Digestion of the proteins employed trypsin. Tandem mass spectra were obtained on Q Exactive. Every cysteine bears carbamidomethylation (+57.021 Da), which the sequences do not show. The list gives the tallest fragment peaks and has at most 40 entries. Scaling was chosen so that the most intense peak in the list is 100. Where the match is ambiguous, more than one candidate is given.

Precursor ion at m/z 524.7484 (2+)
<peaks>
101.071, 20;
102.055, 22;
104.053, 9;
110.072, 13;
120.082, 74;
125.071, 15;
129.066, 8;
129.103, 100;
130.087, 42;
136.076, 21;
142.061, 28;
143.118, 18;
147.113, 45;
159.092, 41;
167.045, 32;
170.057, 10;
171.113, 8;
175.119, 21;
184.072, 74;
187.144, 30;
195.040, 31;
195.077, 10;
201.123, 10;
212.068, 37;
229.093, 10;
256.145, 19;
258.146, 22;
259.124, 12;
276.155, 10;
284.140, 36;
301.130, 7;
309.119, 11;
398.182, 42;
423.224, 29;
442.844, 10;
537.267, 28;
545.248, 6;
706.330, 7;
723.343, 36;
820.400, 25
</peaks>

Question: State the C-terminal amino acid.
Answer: K (lysine).

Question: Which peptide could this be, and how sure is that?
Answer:
* NNPWNFEK: near certain

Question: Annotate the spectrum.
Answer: y1-H2O 129.103, immonium F 120.082, y1 147.113, int NPW 398.182, y1-NH3 130.087, immonium W 159.092, b2-NH3 212.068, y5 723.343, int PW 284.140, y3 423.224, y4 537.267, y6 820.400, y2-H2O 258.146, immonium E 102.055, int PW-CO 256.145, b3-NH3 309.119, y2 276.155, b2 229.093, int WN 301.130, int PWNF 545.248

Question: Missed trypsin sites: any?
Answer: Count: 0.

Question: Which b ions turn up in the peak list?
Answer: b2.